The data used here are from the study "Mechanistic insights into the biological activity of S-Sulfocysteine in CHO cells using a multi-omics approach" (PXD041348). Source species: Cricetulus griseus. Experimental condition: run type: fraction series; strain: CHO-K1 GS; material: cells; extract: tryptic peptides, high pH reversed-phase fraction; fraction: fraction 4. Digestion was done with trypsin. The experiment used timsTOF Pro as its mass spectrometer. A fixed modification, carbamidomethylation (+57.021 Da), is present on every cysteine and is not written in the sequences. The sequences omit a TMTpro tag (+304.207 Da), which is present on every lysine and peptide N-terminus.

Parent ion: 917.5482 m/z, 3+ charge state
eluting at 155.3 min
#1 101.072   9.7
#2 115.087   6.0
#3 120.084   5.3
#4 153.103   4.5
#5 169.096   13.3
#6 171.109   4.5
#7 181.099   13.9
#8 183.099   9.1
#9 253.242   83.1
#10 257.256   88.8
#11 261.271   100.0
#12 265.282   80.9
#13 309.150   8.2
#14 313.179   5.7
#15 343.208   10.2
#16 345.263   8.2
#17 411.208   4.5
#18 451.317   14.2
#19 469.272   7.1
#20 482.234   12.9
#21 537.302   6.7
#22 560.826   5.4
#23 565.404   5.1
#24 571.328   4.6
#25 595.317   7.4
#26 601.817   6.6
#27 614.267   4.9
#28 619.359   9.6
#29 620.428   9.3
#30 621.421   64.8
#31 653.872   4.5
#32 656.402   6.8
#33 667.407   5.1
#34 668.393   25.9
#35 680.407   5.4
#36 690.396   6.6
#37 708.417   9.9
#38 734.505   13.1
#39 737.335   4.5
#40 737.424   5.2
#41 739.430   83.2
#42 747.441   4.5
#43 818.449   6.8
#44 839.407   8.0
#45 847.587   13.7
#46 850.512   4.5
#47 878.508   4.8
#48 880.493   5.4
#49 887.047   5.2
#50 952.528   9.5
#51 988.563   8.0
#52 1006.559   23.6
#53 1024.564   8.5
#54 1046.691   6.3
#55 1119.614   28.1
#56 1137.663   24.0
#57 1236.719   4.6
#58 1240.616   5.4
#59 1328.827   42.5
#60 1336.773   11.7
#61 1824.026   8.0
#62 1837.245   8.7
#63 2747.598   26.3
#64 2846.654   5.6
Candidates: {"YTVAPTSLVVSPGQQALLGLK": "very strong, 99%"}
Modified residues: only the fixed ones
Elemental formula: C114[13C]14H214N26[15N]4O35
Calculated mass: 2749.6239 Da
Error: -0.4 ppm
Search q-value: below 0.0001
Fragment annotation: 451.317 -> y1+ +K, 621.421 -> y3+ +GL, 734.505 -> y4+ +L, 847.587 -> y5+ +L, 1046.691 -> y7+ +QA, 1328.827 -> y10+ +PGQ, 708.417 -> y11++ +S, 668.393 -> b3+ +YTV, 739.430 -> b4+ +A, 1024.564 -> b7+ +PTS, 1137.663 -> b8+ +L, 1236.719 -> b9+ +V, 656.402 -> y10-NH3++, 1006.559 -> b7-H2O+, 482.234 -> int PGQQA, 595.317 -> int PGQQAL, 101.072 -> imm. Q